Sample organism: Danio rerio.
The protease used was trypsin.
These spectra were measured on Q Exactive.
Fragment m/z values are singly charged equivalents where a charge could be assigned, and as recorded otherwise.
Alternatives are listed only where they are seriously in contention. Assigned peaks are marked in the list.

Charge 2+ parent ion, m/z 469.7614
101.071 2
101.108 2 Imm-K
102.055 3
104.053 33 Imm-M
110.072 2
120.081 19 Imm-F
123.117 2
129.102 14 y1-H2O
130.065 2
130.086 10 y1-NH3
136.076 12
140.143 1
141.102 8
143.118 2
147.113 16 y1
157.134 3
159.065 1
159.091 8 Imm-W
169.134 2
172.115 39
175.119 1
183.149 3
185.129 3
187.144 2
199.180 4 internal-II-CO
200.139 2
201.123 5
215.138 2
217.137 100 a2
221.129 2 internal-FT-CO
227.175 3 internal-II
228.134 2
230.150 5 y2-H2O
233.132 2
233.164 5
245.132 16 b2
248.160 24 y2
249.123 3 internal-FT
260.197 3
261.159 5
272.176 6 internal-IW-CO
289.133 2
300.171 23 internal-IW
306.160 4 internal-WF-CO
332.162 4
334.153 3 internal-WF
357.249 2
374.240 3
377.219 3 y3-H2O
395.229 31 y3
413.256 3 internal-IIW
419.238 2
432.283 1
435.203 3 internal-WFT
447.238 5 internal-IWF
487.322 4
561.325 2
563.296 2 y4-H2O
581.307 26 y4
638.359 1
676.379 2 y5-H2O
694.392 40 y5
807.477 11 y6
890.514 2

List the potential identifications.
1. MIIWFTK - 0.99

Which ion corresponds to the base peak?
m/z 217.137 = a2; the first 2 residues (MI), charge 1+, minus CO.

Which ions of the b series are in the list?
b2.

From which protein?
Melanoma cell adhesion molecule b isoform X1 (mcamb, A0A8M2B4F9), residues 52 to 58.

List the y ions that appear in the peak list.
y1, y2, y3, y4, y5 and y6.